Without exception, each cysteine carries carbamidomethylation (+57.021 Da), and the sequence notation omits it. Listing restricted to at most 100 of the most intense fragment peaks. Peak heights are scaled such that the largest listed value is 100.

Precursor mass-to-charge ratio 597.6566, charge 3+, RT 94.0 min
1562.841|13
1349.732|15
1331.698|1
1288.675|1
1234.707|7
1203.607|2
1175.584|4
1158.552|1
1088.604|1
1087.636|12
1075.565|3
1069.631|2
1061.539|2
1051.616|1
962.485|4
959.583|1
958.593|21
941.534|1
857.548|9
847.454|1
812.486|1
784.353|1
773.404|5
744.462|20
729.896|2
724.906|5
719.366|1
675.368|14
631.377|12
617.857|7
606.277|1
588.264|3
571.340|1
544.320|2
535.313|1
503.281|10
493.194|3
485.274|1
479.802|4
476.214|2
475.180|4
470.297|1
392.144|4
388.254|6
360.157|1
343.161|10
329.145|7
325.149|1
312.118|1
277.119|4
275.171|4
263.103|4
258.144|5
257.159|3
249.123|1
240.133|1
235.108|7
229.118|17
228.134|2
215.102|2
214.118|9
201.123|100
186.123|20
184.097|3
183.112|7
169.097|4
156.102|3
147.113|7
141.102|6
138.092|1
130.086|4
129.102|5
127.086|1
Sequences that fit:
1) DLNVDFETILKDIQK, 99%
Modified residues: none; Calculated monoisotopic mass: 1789.9462 Da; Bonds covered: 13 of 14; Source protein: Carbonic anhydrase (cas2, C1L336); Observed mass: 1789.948 Da
Identified fragments:
147.113: y1
275.171: y2
138.092: y2^2
388.254: y3
503.281: y4
631.377: y5
744.462: y6
857.548: y7
958.593: y8
479.802: y8^2
1087.636: y9
544.320: y9^2
1234.707: y10
617.857: y10^2
1349.732: y11
675.368: y11^2
724.906: y12^2
1562.841: y13
229.118: b2
343.161: b3
1288.675: b11
129.102: y1-H2O
130.086: y1-NH3
257.159: y2-H2O
258.144: y2-NH3
485.274: y4-H2O
1069.631: y9-H2O
535.313: y9-H2O^2
773.404: y13-NH3^2
325.149: b3-H2O
201.123: a2
186.123: NV-CO internal
214.118: NV internal
215.102: VD internal
228.134: LN internal
235.108: DF-CO internal
249.123: FE-CO internal
263.103: DF internal
277.119: FE internal
329.145: NVD internal
392.144: DFE internal
470.297: ILKD internal
476.214: NVDF internal
493.194: DFET internal

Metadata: Taxonomy: Sordaria macrospora. Experimental condition: strain: R19027 (wild type); genotype: wild type; genome: PRJNA391581; material: mycelium; time: 7 days; medium: BMM liquid medium; method: trypsin digestion, pH 8. Digestion: trypsin.